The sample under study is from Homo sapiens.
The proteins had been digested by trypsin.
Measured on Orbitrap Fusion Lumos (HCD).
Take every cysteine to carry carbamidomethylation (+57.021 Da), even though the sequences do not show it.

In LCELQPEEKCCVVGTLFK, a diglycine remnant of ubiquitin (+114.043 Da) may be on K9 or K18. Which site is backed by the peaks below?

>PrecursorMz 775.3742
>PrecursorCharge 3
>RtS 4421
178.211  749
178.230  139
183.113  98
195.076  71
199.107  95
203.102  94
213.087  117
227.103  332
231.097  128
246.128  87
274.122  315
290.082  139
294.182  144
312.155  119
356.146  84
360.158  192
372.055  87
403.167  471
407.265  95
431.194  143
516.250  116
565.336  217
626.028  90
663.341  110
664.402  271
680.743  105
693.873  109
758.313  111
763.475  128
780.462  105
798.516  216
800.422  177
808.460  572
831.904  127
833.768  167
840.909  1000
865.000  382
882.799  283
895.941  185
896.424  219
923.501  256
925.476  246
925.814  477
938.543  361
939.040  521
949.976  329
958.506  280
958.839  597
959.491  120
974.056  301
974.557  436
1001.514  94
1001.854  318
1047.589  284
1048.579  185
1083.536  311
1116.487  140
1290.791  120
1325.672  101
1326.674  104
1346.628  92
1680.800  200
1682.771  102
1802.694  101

LCELQPEEK[+114.0429]CCVVGTLFK, with K9 as the site. For y6 at 664.402, y8 at 923.501 and y9 at 1083.536, K9 gives a match and placement on K18 gives none.

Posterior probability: 0.99
Assigned peaks: 294.182 is y2, 407.265 is y3, 565.336 is y5, 664.402 is y6, 763.475 is y7, 923.501 is y8, 1083.536 is y9, 1325.672 is y10, 663.341 is y10^2, 1680.800 is y13, 840.909 is y13^2, 274.122 is b2, 403.167 is b3, 516.250 is b4, 831.904 is y13-H2O^2, 895.941 is y14-H2O^2, 896.424 is y14-NH3^2, 246.128 is a2, 356.146 is internal PEE, 758.313 is internal PEEK[+114.0429]C, 1326.674 is y10+i